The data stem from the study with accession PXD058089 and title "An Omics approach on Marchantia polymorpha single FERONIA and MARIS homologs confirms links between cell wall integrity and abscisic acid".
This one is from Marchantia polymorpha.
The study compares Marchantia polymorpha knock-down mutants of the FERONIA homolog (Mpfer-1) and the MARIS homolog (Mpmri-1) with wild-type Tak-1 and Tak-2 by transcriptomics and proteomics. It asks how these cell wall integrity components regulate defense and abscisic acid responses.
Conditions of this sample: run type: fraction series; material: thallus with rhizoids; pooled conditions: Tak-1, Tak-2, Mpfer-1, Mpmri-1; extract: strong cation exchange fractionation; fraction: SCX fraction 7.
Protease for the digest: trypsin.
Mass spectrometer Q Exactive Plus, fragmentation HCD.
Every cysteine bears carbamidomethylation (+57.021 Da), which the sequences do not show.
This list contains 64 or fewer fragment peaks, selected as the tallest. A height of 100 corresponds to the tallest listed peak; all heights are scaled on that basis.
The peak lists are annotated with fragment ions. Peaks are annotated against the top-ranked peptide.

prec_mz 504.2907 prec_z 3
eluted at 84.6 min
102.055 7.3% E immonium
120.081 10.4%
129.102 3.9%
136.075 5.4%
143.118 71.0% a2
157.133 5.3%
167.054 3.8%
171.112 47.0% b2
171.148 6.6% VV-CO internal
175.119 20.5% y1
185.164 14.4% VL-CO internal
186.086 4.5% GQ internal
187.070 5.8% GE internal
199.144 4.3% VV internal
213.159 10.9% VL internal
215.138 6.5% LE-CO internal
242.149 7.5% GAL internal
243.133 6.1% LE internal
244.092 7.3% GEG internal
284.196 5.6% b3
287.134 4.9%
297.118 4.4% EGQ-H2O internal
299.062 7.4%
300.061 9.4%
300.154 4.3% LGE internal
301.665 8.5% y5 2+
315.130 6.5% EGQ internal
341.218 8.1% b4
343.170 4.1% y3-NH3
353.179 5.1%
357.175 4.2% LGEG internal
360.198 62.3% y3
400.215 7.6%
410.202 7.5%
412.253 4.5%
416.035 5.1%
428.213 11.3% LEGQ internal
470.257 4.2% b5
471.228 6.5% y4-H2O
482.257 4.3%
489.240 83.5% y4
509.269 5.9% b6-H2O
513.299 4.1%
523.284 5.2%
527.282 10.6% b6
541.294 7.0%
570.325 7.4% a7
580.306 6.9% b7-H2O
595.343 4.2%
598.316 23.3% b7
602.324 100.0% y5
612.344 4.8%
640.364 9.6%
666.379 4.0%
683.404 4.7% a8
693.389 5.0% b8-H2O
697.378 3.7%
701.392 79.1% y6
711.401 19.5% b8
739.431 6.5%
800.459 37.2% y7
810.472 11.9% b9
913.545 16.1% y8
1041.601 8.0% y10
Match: AVLGEGALVVLEGQR
Conf.: very high, 99%
Alternatives: none close
Theoretical neutral mass: 1509.8515 Da; Precursor error: -0.8 ppm; Matched intensity: 85%; Bonds covered: 12 of 14; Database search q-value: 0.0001; Protein: DUF1731 domain-containing protein (AXG93_786s1230, A0A176WIY7); Protein positions: 364-378; Order taken from the database: A1-V2, G13-Q14